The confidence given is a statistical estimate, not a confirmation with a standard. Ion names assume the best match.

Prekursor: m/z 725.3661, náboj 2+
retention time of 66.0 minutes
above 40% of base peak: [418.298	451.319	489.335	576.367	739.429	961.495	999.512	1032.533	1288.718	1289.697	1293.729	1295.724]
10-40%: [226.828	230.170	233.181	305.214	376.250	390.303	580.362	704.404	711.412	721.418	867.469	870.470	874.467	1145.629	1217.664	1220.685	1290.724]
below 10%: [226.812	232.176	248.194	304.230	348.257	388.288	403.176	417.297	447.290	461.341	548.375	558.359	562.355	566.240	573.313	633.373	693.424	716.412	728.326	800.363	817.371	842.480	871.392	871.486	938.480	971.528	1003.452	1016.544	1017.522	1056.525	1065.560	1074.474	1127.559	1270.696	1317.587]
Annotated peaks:
m/z 817.37: y6+
m/z 1003.45: y7+
m/z 1074.47: y8+
m/z 376.25: b1+
m/z 447.29: b2+
m/z 633.37: b3+
m/z 704.40: b4+
m/z 867.47: b5+
m/z 403.18: y3-NH3+
m/z 566.24: y4-NH3+
m/z 1127.56: b7-NH3+
m/z 348.26: a1+
m/z 305.21: cleaved tag
Candidate peptides:
1. [TMTpro]-AAWAYYNMR - strong
Chemical formula: C61[13C]7H97N15[15N]2O16S
Calculated monoisotopic mass: 1448.7195 Da
Mass error: -1.3 ppm
Intensity explained: 10%
Protein: Adventurous gliding motility protein U (agmU, Q6MMZ1)
Residues: 223-231
Organism: Bdellovibrio bacteriovorus
Neutral mass: 1448.718 Da
Residues the ladder does not order: Y6-R9
Probably co-isolated: [TMTpro]-LASYMEK[TMTpro], charge 2, m/z 725.42; its peaks: y1+ 451.32, b2+ 489.34, b3+ 576.37, y2+ 580.36, b4+ 739.43, b5+ 870.47, y4+ 874.47, y5+ 961.50, b6+ 999.51, y6+ 1032.53

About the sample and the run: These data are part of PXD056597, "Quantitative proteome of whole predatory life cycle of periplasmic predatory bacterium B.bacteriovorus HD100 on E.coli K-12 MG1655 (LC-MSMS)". The sample material stems from Bdellovibrio bacteriovorus HD100. Conditions of this sample: strain: HD100 and K-12 MG1655; material: cell pellet; genotype: wild type; medium: Ca/HEPES buffer. The sample was digested using trypsin. Which instrument? Orbitrap Fusion Lumos.